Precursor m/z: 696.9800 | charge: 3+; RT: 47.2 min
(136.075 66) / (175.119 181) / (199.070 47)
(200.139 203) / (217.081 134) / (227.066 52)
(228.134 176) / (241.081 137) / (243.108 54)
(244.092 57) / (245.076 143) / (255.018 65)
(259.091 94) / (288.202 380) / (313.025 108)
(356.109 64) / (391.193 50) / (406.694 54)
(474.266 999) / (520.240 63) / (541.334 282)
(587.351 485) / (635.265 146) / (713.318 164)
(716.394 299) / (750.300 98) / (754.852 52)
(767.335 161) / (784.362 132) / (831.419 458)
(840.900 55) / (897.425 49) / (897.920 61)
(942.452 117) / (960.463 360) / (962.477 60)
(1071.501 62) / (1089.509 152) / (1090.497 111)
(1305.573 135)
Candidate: NLNENQASEEEDELGELR
Reliability: firm
Alternative assignments: -
PTMs: none
Calculated monoisotopic mass: 2087.9243 Da
Share of listed intensity explained: 79%
Backbone bonds with an ion: 11 of 17
From protein: Protein phosphatase 1 regulatory subunit 1B (PPP1R1B, Q9UD71)
Location: 95-112
Species: Homo sapiens
Peak assignments:
175.119: y1
199.070: internal-SE-H2O
200.139: a2
217.081: internal-SE
227.066: internal-ED-H2O
228.134: b2
241.081: internal-EE-H2O
243.108: internal-NQ
244.092: internal-NE
245.076: internal-ED
259.091: internal-EE
288.202: y2
474.266: y4
587.351: y5
713.318: b6
716.394: y6
767.335: b7-NH3
784.362: b7
831.419: y7
942.452: y8-H2O
960.463: y8
1071.501: y9-H2O
1089.509: y9
1305.573: y11

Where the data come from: Organism: Homo sapiens. MS2 fragmentation method: HCD.